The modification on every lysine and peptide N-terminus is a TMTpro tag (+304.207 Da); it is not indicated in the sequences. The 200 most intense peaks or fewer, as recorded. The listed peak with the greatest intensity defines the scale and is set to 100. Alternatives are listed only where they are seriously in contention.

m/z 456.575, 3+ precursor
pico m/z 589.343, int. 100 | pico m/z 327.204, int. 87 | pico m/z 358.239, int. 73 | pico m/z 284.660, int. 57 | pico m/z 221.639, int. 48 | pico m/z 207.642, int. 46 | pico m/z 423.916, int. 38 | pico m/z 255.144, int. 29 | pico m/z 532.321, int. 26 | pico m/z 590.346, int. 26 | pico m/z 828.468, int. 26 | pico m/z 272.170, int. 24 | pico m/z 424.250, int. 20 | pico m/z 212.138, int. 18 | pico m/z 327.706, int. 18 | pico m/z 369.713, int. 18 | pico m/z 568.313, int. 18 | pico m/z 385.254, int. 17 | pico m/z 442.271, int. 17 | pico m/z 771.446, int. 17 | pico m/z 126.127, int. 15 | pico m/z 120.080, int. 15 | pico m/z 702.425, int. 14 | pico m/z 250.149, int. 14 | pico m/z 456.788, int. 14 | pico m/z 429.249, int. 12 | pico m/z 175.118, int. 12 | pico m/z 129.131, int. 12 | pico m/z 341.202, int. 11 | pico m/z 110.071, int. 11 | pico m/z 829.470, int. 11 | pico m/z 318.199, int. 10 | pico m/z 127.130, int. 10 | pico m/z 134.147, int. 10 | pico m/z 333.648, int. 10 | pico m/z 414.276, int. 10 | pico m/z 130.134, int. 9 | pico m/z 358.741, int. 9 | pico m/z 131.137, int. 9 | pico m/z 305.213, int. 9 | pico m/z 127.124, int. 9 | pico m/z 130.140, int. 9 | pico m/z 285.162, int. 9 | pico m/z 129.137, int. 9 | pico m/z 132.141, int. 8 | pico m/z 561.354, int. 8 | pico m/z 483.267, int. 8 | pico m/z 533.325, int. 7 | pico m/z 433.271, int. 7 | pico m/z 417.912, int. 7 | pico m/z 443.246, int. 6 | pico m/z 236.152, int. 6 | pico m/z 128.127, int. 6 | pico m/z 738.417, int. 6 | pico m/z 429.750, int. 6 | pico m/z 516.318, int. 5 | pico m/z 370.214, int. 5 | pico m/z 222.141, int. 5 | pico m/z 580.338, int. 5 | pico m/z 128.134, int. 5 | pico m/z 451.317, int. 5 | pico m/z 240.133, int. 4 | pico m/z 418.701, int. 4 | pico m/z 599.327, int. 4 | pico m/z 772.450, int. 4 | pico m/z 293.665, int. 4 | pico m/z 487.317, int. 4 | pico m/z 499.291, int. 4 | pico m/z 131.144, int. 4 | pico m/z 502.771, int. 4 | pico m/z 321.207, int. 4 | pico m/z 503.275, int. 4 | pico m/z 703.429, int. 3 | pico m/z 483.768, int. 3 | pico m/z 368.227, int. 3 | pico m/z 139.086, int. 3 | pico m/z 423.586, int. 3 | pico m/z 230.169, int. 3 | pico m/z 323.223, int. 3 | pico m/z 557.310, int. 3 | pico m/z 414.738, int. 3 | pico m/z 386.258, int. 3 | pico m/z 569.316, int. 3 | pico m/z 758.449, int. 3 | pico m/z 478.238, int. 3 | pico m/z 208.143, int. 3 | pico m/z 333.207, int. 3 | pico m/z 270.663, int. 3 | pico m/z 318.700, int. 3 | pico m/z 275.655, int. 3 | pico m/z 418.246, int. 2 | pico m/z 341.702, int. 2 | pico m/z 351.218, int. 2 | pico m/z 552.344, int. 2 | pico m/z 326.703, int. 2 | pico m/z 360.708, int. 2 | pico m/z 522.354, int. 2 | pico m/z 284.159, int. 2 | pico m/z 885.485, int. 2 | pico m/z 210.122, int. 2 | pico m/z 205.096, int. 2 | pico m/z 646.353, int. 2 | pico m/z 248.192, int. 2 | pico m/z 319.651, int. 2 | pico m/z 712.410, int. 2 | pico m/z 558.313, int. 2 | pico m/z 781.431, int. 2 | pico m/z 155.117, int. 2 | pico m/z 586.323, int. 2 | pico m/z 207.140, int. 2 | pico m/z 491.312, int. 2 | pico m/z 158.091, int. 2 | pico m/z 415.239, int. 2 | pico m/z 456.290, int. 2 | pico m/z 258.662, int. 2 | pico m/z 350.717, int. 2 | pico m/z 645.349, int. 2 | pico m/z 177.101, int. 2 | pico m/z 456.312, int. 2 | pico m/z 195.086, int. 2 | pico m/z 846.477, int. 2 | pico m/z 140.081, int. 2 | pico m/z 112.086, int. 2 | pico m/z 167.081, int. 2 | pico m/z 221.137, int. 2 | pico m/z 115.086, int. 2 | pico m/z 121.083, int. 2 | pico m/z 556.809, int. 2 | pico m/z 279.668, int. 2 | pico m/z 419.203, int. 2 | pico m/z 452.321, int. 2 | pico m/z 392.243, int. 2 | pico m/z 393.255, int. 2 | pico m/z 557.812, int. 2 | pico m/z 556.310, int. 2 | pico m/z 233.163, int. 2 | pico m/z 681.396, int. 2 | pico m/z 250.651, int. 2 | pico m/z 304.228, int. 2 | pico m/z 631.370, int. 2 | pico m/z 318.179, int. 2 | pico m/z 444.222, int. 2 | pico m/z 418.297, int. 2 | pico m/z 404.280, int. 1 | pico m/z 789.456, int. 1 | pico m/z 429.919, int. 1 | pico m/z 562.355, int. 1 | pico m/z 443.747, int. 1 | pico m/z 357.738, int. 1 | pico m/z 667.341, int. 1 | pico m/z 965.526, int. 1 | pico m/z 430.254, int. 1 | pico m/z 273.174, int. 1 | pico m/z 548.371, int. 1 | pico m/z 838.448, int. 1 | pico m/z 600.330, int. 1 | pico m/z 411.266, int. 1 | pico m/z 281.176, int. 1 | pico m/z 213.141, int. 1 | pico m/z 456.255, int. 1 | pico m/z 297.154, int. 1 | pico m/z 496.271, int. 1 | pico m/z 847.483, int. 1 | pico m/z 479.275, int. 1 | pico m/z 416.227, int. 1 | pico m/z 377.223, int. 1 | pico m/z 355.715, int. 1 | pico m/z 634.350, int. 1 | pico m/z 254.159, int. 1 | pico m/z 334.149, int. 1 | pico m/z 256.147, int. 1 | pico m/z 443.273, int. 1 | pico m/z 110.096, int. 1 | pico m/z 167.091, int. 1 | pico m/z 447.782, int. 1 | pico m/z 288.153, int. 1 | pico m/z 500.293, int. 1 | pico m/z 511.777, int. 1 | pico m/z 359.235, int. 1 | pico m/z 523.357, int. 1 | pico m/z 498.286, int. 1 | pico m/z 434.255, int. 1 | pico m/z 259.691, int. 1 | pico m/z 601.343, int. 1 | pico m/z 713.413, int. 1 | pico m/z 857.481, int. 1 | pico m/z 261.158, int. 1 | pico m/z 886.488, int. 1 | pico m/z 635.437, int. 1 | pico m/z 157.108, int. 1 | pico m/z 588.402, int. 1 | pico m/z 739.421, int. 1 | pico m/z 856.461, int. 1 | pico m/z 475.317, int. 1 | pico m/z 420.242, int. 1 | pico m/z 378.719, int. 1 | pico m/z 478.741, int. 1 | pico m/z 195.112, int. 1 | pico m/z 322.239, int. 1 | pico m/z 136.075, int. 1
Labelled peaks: 110.071 = immonium H, 112.086 = immonium R-NH3, 120.080 = immonium F, 121.083 = immonium F M+1, 126.127 = reporter, 127.124 = reporter, 127.130 = reporter, 128.127 = reporter, 128.134 = reporter, 129.131 = reporter, 129.137 = reporter, 130.134 = reporter, 130.140 = reporter, 131.137 = reporter, 131.144 = reporter, 132.141 = reporter, 134.147 = reporter, 157.108 = y1-H2O, 158.091 = y1-NH3, 175.118 = y1, 177.101 = internal GF-CO, 205.096 = internal GF, 221.639 = b1++, 222.141 = b1++ M+1, 233.163 = internal FL-CO, 250.149 = b2++, 250.651 = b2++ M+1, 254.159 = y2-H2O, 255.144 = y2-NH3, 256.147 = y2-NH3 M+1, 261.158 = internal FL, 272.170 = y2, 273.174 = y2 M+1, 284.660 = b3-H3PO4++, 285.162 = b3-H3PO4++ M+1, 305.213 = tag ion, 318.179 = internal LGF, 333.648 = b3++, 334.149 = b3++ M+1, 341.202 = b4-H3PO4++, 341.702 = b4-H3PO4++ M+1, 368.227 = y3-NH3, 369.713 = b5-H3PO4++, 370.214 = b5-H3PO4++ M+1, 385.254 = y3, 386.258 = y3 M+1, 414.276 = a1, 414.738 = y8-H3PO4++, 415.239 = y8-H3PO4++ M+1, 418.701 = b5++, 419.203 = b5++ M+1, 423.916 = p-H3PO4+++, 424.250 = p-H3PO4+++ M+1, 442.271 = b1, 443.246 = b6-H3PO4++, 443.273 = b1 M+1, 443.747 = b6-H3PO4++ M+1, 499.291 = b2, 500.293 = b2 M+1, 532.321 = y4, 533.325 = y4 M+1, 568.313 = b3-H3PO4, 569.316 = b3-H3PO4 M+1, 589.343 = y5, 590.346 = y5 M+1, 681.396 = b4-H3PO4, 702.425 = y6, 703.429 = y6 M+1, 738.417 = b5-H3PO4, 739.421 = b5-H3PO4 M+1, 771.446 = y7-H3PO4, 772.450 = y7-H3PO4 M+1, 828.468 = y8-H3PO4, 829.470 = y8-H3PO4 M+1, 885.485 = b6-H3PO4, 886.488 = b6-H3PO4 M+1
Leading candidate: HGS[Phospho]LGFLPR - 0.99
Modifications: phosphorylation on S3 | Formula: C53[13C]7H96N15[15N]2O17P | Theoretical neutral mass: 1366.7083 Da | Residues whose order the peaks leave open: none

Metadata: TMT-labelled peptides enriched for phosphopeptides (pS/pT/pY), fractionated, analysed by LC-MS with a 180 min gradient. Conditions of this sample: fraction: 5. Enzyme used for proteolysis: trypsin. Fragmentation was done with HCD.